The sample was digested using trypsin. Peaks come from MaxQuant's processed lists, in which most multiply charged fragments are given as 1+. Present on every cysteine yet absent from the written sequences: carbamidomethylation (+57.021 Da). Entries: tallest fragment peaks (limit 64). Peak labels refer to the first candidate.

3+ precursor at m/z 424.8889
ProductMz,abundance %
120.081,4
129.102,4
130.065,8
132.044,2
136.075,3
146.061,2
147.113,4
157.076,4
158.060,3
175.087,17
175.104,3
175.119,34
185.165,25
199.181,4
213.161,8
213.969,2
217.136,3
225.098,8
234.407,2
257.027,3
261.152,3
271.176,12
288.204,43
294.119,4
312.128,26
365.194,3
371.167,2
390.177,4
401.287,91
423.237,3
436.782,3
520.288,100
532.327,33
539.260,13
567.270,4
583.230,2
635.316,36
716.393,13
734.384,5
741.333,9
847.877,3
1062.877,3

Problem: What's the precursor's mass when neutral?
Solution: 1271.645 Da, which is the difference m/z − 1.00728 multiplied by 3.

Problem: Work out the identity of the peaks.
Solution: y1 175.12, internal-SH 225.10, y2-NH3 271.18, y2 288.20, b3-H2O 294.12, b3 312.13, internal-HLN 365.19, b6^2 371.17, y3 401.29, y4 532.33, b5 539.26, internal-HLNW(+15.99) 567.27, b6 741.33

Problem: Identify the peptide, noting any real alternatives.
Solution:
- SSHLNW(+15.99)MIIR, probability 0.98

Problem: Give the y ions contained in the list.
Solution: y1, y2, y3 and y4.

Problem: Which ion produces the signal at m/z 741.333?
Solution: At m/z 741.333 the ion is b6, which denotes the first 6 residues (SSHLNW), charge 1+.

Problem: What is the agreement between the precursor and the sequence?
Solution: Calculated m/z 424.8888 implies an error of +0.3 ppm.